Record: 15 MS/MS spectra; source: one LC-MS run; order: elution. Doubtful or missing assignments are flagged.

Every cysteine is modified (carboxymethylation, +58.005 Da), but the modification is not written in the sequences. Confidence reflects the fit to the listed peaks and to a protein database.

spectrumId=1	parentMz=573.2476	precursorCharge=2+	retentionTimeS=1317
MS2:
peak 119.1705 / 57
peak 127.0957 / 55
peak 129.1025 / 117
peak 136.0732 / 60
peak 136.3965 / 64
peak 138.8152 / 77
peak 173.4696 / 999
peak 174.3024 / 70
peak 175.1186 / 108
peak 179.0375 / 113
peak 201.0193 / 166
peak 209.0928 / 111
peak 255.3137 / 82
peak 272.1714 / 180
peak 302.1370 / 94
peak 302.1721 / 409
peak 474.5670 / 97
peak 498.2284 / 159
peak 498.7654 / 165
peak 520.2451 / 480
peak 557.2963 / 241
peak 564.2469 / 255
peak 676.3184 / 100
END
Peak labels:
| m/z | ion |
|---|---|
| 175.1186 | y1 +R |
| 272.1714 | y2 +P |
| 676.3184 | y5 +DCK |
| 209.0928 | b2-H2O |
| 564.2469 | precursor-H2O++ |
Putative peptide: EPNEDCKPR
Match probability: 90%
Mods: only the fixed ones | Molecular formula: C45H72N14O19S | Precursor error: -1.1 ppm | Intensity explained: 18% | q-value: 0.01 | Order not fixed by the main ion series: E1-E4, D5-K7

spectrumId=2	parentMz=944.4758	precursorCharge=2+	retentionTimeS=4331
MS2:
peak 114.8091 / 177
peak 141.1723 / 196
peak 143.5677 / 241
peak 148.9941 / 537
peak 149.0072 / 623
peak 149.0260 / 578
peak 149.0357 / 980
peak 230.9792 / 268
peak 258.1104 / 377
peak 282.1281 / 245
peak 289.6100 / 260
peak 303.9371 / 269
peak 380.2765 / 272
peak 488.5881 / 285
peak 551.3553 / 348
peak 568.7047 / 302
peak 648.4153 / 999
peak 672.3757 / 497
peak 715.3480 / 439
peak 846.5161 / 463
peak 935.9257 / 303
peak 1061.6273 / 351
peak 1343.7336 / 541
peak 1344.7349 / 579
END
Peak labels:
| m/z | ion |
|---|---|
| 551.3553 | y5 |
| 648.4153 | y6 +P |
| 846.5161 | y8 +PT |
| 1343.7336 | y13 |
| 672.3757 | y13++ |
| 1344.7349 | y13 M+1 |
Putative peptide: TDQEAPNASQPTPPPLPK
Match probability: 60%

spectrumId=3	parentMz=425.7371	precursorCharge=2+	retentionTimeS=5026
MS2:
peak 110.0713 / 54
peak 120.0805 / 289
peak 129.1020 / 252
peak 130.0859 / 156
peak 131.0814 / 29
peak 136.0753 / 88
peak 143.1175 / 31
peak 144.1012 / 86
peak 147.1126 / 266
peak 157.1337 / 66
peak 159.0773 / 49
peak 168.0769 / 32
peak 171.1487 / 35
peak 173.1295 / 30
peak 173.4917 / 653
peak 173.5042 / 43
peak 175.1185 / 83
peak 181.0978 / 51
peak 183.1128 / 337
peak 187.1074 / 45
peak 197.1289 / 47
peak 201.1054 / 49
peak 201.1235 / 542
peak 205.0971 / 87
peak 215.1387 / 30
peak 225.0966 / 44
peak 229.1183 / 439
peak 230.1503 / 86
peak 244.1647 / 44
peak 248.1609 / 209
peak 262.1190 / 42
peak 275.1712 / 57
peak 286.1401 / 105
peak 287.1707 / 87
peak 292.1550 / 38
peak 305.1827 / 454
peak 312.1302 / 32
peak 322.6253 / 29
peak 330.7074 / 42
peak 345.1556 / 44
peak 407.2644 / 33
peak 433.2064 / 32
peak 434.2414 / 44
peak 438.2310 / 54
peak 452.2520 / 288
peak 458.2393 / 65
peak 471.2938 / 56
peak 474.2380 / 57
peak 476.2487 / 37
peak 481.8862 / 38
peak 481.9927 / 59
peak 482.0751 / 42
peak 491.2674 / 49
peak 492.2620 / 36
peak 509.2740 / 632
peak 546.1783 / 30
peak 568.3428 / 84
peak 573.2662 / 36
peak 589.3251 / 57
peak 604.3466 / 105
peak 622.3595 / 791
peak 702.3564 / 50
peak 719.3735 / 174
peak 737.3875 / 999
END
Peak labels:
| m/z | ion |
|---|---|
| 147.1126 | y1 +K |
| 248.1609 | y2 +T |
| 305.1827 | y3 +G |
| 452.2520 | y4 +F |
| 509.2740 | y5 +G |
| 622.3595 | y6 +L |
| 737.3875 | y7 +D |
| 229.1183 | b2 +ID |
| 129.1020 | y1-H2O |
| 130.0859 | y1-NH3 |
| 230.1503 | y2-H2O |
| 287.1707 | y3-H2O |
| 434.2414 | y4-H2O |
| 491.2674 | y5-H2O |
| 604.3466 | y6-H2O |
| 719.3735 | y7-H2O |
| 201.1235 | a2 |
| 131.0814 | internal GT-CO |
| 159.0773 | internal GT |
| 205.0971 | internal GF |
| 262.1190 | internal GFG |
| 286.1401 | internal DLG |
| 433.2064 | internal DLGF |
| 120.0805 | Imm-F |
Putative peptide: IDLGFGTK
Match probability: 99%
Mods: none | Molecular formula: C39H63N9O12 | Precursor error: +0.0 ppm | Intensity explained: 69% | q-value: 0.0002 | Order not fixed by the main ion series: none

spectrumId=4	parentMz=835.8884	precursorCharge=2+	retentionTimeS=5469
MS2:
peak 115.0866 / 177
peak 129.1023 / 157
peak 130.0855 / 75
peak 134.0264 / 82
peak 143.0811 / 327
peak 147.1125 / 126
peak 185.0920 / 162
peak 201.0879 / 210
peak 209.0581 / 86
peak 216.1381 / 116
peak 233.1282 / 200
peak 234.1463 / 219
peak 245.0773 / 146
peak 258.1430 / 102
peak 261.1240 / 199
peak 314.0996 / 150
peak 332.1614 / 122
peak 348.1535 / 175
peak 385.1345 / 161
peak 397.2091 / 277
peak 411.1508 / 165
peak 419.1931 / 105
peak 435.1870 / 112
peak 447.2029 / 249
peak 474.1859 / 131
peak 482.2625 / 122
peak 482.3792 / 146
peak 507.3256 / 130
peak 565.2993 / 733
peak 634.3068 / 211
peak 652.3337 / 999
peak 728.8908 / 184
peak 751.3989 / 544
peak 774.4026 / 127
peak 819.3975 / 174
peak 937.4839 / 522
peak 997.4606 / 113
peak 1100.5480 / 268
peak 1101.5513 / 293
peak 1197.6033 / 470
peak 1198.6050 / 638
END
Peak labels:
| m/z | ion |
|---|---|
| 147.1125 | y1 +K |
| 234.1463 | y2 +S |
| 397.2091 | y3 +Y |
| 565.2993 | y5 +PA |
| 652.3337 | y6 +S |
| 751.3989 | y7 +V |
| 937.4839 | y8 +W |
| 1100.5480 | y9 +Y |
| 1197.6033 | y10 +P |
| 143.0811 | b2 +AA |
| 474.1859 | b5 +EDS |
| 129.1023 | y1-H2O |
| 130.0855 | y1-NH3 |
| 216.1381 | y2-H2O |
| 634.3068 | y11-NH3++ |
| 115.0866 | a2 |
| 185.0920 | internal SP |
| 201.0879 | internal AE |
| 233.1282 | internal PY-CO |
| 245.0773 | internal ED |
| 261.1240 | internal PY |
| 332.1614 | internal PAY |
| 419.1931 | internal SPAY |
| 447.2029 | internal PYW |
| 1101.5513 | y9 M+1 |
| 1198.6050 | y10 M+1 |
Putative peptide: AAEDSPYWVSPAYSK
Match probability: 99%
Mods: none | Molecular formula: C77H107N17O25 | Precursor error: -0.1 ppm | Intensity explained: 79% | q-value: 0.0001 | Order not fixed by the main ion series: E3-S5, P11-A12

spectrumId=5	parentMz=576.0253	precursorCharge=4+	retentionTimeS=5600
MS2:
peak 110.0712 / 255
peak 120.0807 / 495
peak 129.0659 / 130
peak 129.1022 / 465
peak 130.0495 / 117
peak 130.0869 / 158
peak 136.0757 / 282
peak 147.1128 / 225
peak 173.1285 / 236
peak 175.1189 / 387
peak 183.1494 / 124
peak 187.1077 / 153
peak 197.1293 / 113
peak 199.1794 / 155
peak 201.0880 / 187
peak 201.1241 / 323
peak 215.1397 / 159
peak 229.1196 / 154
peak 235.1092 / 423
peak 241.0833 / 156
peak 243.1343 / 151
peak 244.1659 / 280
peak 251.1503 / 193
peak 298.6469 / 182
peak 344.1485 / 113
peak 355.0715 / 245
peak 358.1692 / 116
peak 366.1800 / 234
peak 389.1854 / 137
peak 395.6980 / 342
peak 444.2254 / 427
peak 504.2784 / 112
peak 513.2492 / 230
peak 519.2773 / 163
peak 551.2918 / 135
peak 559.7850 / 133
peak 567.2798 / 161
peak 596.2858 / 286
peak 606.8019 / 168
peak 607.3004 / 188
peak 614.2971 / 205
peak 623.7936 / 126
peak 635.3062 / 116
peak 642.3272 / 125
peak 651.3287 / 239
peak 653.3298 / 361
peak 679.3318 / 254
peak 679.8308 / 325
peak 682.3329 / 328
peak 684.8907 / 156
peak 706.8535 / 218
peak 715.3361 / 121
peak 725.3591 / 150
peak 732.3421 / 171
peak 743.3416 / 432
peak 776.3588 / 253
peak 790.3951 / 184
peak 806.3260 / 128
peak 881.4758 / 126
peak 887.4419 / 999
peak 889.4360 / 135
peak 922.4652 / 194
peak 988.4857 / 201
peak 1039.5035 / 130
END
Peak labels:
| m/z | ion |
|---|---|
| 175.1189 | y1 +R |
| 653.3298 | y5 |
| 790.3951 | y6 +H |
| 395.6980 | y6++ |
| 887.4419 | y7 +P |
| 444.2254 | y7++ |
| 988.4857 | y8 +T |
| 551.2918 | y9++ +L |
| 651.3287 | y11++ +AE |
| 251.1503 | b2 +HI |
| 366.1800 | b3 +D |
| 513.2492 | b4 +F |
| 614.2971 | b5 +T |
| 743.3416 | b6 +E |
| 606.8019 | y10-H2O++ |
| 607.3004 | y10-NH3++ |
| 642.3272 | y11-H2O++ |
| 706.8535 | y12-NH3++ |
| 596.2858 | b5-H2O |
| 298.6469 | b5-H2O++ |
| 197.1293 | internal LT-H2O |
| 201.0880 | internal AE |
| 201.1241 | internal ID-CO |
| 215.1397 | internal LT |
| 229.1196 | internal ID |
| 243.1343 | internal EL |
| 110.0712 | Imm-H |
| 120.0807 | Imm-F |
| 136.0757 | Imm-Y |
Putative peptide: HIDFTEEQAELTPHSYLDR
Match probability: 99%
Mods: none | Molecular formula: C101H149N27O35 | Precursor error: +0.5 ppm | Intensity explained: 55% | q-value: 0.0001 | Order not fixed by the main ion series: H1-I2, E7-Q8, A9-E10, S15-D18

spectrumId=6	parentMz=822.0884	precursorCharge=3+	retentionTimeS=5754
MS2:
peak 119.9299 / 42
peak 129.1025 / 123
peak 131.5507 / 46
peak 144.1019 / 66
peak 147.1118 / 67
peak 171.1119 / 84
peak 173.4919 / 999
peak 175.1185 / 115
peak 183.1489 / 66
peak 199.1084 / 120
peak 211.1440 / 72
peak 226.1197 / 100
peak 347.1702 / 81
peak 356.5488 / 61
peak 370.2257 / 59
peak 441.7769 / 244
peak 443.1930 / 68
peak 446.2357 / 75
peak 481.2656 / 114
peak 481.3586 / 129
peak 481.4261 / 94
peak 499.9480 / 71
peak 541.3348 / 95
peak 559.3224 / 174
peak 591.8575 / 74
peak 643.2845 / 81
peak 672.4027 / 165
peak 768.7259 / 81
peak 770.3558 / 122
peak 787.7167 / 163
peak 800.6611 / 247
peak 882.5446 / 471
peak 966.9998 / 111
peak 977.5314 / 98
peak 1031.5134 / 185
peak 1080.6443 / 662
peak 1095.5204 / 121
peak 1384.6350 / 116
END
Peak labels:
| m/z | ion |
|---|---|
| 175.1185 | y1 +R |
| 347.1702 | y3 +GD |
| 446.2357 | y4 +V |
| 559.3224 | y5 +L |
| 672.4027 | y6 +L |
| 882.5446 | y8 +PL |
| 441.7769 | y8++ |
| 1080.6443 | y10 +PT |
| 1384.6350 | b15 |
| 966.9998 | y19-H2O++ |
Putative peptide: GSSGPQPAKPCSGATPTPLLLVGDR
Match probability: 90%
Mods: only the fixed ones | Molecular formula: C105H174N30O36S | Precursor error: +0.2 ppm | Intensity explained: 38% | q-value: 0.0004 | Order not fixed by the main ion series: G1-T15, P16-T17, P18-L19, G23-D24

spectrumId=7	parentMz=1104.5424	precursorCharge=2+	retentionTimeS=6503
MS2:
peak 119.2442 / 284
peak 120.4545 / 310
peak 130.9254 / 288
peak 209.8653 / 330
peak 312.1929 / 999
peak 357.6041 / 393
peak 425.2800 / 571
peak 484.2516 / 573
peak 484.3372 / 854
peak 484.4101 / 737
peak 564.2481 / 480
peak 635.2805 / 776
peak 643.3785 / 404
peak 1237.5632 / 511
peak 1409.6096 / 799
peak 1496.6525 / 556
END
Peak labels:
| m/z | ion |
|---|---|
| 564.2481 | y4 |
| 635.2805 | y5 +A |
| 1237.5632 | y11 |
| 1409.6096 | y13 +AT |
| 1496.6525 | y14 +S |
| 312.1929 | b3 +TPL |
| 425.2800 | b4 +L |
Putative peptide: TPLLSSLSATSNNSTVACIDR
Match probability: 90%
Mods: only the fixed ones | Molecular formula: C90H154N26O36S | Precursor error: -1.7 ppm | Intensity explained: 53% | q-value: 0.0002 | Order not fixed by the main ion series: T1-L3, S5-L7, A9-T10, S11-V16, C18-R21

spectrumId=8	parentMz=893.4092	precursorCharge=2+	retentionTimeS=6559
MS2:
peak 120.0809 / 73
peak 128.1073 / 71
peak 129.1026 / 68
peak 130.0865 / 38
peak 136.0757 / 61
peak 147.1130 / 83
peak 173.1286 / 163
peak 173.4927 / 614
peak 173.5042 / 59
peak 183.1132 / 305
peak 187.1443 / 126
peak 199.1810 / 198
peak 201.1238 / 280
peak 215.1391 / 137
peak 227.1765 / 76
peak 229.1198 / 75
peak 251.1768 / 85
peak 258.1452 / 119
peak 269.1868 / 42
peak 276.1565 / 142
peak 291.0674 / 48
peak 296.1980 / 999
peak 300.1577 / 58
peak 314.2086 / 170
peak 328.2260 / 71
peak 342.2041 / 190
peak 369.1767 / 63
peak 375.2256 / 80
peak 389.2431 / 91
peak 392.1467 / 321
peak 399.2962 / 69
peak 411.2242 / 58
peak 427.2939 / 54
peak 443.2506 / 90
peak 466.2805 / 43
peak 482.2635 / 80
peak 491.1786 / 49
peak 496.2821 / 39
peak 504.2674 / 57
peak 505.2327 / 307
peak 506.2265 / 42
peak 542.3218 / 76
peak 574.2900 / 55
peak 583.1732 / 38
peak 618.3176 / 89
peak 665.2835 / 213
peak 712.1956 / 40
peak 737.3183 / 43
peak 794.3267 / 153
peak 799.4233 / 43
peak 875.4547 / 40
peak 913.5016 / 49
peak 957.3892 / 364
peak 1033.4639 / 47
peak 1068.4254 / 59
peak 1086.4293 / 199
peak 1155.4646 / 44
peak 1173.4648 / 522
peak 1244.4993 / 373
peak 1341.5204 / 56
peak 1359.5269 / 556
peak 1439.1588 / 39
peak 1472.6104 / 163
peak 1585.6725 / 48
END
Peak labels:
| m/z | ion |
|---|---|
| 147.1130 | y1 +K |
| 276.1565 | y2 +E |
| 375.2256 | y3 +V |
| 504.2674 | y4 +E |
| 665.2835 | y5 +C |
| 794.3267 | y6 +E |
| 957.3892 | y7 +Y |
| 1086.4293 | y8 +E |
| 1173.4648 | y9 +S |
| 1244.4993 | y10 +A |
| 1359.5269 | y11 +D |
| 1472.6104 | y12 +L |
| 201.1238 | b2 +VT |
| 314.2086 | b3 +L |
| 427.2939 | b4 +L |
| 542.3218 | b5 +D |
| 129.1026 | y1-H2O |
| 130.0865 | y1-NH3 |
| 258.1452 | y2-H2O |
| 1068.4254 | y8-H2O |
| 1155.4646 | y9-H2O |
| 1341.5204 | y11-H2O |
| 183.1132 | b2-H2O |
| 296.1980 | b3-H2O |
| 173.1286 | a2 |
| 399.2962 | a4 |
| 187.1443 | internal TL-CO |
| 199.1810 | internal LL-CO |
| 215.1391 | internal TL |
| 227.1765 | internal LL |
| 229.1198 | internal LD |
| 291.0674 | internal EC |
| 300.1577 | internal LDA |
| 328.2260 | internal TLL |
| 342.2041 | internal LLD |
| 443.2506 | internal TLLD |
| 583.1732 | internal EYEC |
| 136.0757 | Imm-Y |
Putative peptide: VTLLDASEYECEVEK
Match probability: 99%
Mods: only the fixed ones | Molecular formula: C76H120N16O31S | Precursor error: +0.7 ppm | Intensity explained: 72% | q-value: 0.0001 | Order not fixed by the main ion series: V1-T2

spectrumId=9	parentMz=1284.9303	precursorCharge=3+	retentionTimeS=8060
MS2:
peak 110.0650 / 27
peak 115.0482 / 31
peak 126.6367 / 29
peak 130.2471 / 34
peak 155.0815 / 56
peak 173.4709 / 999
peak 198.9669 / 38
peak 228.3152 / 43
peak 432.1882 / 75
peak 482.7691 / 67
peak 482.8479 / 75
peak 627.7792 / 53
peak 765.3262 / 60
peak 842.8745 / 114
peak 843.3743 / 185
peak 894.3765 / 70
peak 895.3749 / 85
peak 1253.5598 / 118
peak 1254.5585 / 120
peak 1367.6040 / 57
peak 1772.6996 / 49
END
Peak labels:
| m/z | ion |
|---|---|
| 765.3262 | y6 |
| 894.3765 | y7 +E |
| 1253.5598 | y10 +PYV |
| 1367.6040 | y11 +N |
| 842.8745 | y14++ +PGY |
| 843.3743 | y14++ M+1 |
| 1254.5585 | y10 M+1 |
Putative peptide: IADAFSPASVDNQLNAQLAAGNPGYNPYVECQDSVR
Match probability: 60%

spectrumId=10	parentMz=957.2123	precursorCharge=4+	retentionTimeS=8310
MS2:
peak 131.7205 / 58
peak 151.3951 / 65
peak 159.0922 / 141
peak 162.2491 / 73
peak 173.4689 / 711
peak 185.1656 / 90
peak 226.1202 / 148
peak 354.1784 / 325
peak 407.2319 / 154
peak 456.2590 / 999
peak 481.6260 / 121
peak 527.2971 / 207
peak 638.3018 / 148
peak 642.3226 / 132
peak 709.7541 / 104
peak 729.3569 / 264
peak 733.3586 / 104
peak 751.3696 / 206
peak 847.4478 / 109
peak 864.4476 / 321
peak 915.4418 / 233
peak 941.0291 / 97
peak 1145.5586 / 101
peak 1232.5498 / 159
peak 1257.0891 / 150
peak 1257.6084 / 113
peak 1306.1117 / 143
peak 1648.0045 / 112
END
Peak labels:
| m/z | ion |
|---|---|
| 456.2590 | y4 |
| 527.2971 | y5 +A |
| 642.3226 | y6 +D |
| 729.3569 | y7 +S |
| 915.4418 | y8 +W |
| 1232.5498 | y11 +SET |
| 751.3696 | b6 |
| 864.4476 | b7 +L |
| 733.3586 | b6-H2O |
| 185.1656 | a2 |
| 226.1202 | internal PQ |
| 354.1784 | internal PQQ |
| 159.0922 | Imm-W |
Putative peptide: VLTCYLLPQQPPPSLEDAGQQGSLSETWSDAPPSR
Match probability: 60%

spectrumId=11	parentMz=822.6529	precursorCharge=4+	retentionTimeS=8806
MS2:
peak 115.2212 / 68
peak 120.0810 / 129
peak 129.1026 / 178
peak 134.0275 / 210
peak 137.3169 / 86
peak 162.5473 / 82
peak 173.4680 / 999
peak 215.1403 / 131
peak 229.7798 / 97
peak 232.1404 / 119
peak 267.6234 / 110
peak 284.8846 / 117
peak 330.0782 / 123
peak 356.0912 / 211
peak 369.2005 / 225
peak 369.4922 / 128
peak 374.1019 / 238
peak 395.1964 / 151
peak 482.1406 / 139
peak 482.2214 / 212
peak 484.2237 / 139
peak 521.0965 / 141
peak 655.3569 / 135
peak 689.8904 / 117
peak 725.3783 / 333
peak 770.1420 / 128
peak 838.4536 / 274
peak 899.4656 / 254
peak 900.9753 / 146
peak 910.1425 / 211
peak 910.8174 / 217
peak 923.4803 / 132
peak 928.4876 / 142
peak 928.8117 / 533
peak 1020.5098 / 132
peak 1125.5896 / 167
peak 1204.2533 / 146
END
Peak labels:
| m/z | ion |
|---|---|
| 232.1404 | y2 +GR |
| 369.2005 | y3 +H |
| 484.2237 | y4 +D |
| 725.3783 | y6 +QL |
| 838.4536 | y7 +L |
| 1125.5896 | y10 +SSL |
| 655.3569 | y12++ +LA |
| 899.4656 | y24+++ |
| 928.4876 | y25+++ +S |
| 374.1019 | b3-H2O |
Putative peptide: ETCLSGQNCTDIKVEQLLASSLLQLDHGR
Match probability: 90%
Mods: only the fixed ones | Molecular formula: C136H227N39O51S2 | Precursor error: +0.5 ppm | Intensity explained: 29% | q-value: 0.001 | Order not fixed by the main ion series: E1-L4, G6-L17, L18-A19, S20-L22, Q24-L25, G28-R29

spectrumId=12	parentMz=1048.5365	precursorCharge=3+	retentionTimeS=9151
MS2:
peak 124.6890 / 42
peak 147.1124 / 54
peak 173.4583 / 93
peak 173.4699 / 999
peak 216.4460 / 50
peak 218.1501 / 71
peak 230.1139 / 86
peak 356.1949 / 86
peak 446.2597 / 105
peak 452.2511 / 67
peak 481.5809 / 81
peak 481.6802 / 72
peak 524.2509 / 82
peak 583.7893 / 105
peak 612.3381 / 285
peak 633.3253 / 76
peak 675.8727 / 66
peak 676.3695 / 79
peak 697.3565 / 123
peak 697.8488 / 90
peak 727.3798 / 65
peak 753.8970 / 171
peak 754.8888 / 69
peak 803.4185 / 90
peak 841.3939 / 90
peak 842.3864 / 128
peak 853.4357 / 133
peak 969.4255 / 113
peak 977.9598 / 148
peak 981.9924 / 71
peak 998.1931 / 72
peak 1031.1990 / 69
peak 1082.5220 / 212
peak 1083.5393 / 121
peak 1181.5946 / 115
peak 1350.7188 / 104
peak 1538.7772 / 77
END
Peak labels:
| m/z | ion |
|---|---|
| 147.1124 | y1 +K |
| 218.1501 | y2 +A |
| 446.2597 | y4 +DI |
| 969.4255 | y8 |
| 1082.5220 | y9 +I |
| 1181.5946 | y10 +V |
| 1538.7772 | y13 +TQQ |
| 612.3381 | b6 |
| 853.4357 | b9 +PGS |
| 583.7893 | b12++ +PTD |
| 633.3253 | b13++ +V |
| 697.3565 | b14++ +Q |
| 753.8970 | b15++ +L |
| 803.4185 | b16++ +V |
| 981.9924 | b19++ +TQQ |
| 356.1949 | internal QQV |
Putative peptide: KTLPGDPGSPTDVQLVTQQVIQCAYDIAK
Match probability: 90%
Mods: only the fixed ones | Molecular formula: C137H223N35O47S | Precursor error: +0.6 ppm | Intensity explained: 41% | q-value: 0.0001 | Order not fixed by the main ion series: K1-D6, P7-S9, P10-D12, T17-Q19, Q22-Y25, D26-I27

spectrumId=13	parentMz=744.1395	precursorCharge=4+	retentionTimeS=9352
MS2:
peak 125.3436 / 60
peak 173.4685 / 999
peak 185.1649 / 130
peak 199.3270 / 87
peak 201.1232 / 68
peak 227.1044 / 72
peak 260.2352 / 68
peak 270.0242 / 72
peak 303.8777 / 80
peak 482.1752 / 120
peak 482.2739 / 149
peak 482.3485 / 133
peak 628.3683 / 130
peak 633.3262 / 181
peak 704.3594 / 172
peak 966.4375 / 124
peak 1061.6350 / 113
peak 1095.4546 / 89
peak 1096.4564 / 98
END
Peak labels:
| m/z | ion |
|---|---|
| 633.3262 | y6 |
| 704.3594 | y7 +A |
| 966.4375 | y9 +CT |
| 1095.4546 | y10 +E |
| 628.3683 | b6 |
| 185.1649 | a2 |
| 1096.4564 | y10 M+1 |
Putative peptide: VLSTLNVLVTPELLETGVECTASNDLGK
Match probability: 60%

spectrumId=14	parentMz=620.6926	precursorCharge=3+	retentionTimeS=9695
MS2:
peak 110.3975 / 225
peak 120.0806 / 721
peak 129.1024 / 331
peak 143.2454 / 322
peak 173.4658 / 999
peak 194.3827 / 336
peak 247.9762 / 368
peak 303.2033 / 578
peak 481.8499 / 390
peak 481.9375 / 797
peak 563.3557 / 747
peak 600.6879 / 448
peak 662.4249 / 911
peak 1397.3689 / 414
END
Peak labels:
| m/z | ion |
|---|---|
| 303.2033 | y3 +VGK |
| 563.3557 | y5 +FI |
| 662.4249 | y6 +V |
| 129.1024 | y1-H2O |
| 120.0806 | Imm-F |
Putative peptide: TGLLGFIGPDNLVFIVGK
Match probability: 60%

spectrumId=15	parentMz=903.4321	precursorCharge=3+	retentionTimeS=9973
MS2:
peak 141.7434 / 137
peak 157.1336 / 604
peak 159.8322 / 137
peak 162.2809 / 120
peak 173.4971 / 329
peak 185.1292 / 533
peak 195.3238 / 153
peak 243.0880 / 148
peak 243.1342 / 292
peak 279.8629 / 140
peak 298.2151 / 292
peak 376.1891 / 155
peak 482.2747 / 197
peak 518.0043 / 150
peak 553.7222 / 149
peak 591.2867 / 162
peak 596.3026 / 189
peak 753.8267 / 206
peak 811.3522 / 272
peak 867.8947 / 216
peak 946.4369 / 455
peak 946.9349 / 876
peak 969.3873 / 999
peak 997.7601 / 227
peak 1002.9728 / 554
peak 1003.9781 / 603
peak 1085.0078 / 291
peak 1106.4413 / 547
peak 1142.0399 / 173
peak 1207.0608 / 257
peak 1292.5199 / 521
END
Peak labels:
| m/z | ion |
|---|---|
| 969.3873 | y7 |
| 1106.4413 | y8 +H |
| 553.7222 | y8++ |
| 1292.5199 | y9 +W |
| 753.8267 | y11++ +TL |
| 946.4369 | y15++ |
| 1002.9728 | y16++ +I |
| 185.1292 | b2 +AI |
| 298.2151 | b3 +L |
| 157.1336 | a2 |
| 243.1342 | internal LE |
| 946.9349 | y15++ M+1 |
Putative peptide: AILENYISALNTLWHPECFVCR
Match probability: 90%
Mods: only the fixed ones | Molecular formula: C122H182N30O36S2 | Precursor error: -1.1 ppm | Intensity explained: 60% | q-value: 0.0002 | Order not fixed by the main ion series: A1-I2, E4-Y6, S8-N11, T12-L13, P16-R22

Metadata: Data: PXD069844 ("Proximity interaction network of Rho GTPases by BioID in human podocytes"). Taxonomy: Homo sapiens. Experimental condition: material: immortalized podocytes, streptavidin pulldown; treatment: BioID bait Rac1; genotype: nucleotide-free mutant. The digestion used trypsin. The data come from Orbitrap Fusion.